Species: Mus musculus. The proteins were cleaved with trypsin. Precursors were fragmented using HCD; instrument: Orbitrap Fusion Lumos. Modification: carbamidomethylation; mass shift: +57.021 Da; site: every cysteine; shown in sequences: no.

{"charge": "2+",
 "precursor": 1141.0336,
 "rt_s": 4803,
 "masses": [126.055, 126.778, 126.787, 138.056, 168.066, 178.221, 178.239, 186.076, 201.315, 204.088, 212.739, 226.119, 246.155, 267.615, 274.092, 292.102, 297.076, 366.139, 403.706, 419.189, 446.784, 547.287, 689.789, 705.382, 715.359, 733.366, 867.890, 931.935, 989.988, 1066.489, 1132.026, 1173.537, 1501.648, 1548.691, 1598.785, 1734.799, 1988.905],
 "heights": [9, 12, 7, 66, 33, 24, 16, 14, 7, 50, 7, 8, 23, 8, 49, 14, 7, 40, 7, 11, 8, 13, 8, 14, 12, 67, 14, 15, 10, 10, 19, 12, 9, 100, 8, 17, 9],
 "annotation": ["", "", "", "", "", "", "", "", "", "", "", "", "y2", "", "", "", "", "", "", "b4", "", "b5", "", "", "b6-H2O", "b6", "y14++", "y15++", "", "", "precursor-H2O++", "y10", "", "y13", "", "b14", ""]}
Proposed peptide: VGFDKWPFMTTHTWGEDAR (probable)
Mods: none
Matched intensity: 40%
Protein: Neuroendocrine convertase 2 (Pcsk2, P21661)
Position in protein: 546-564
Precursor neutral mass: 2280.053 Da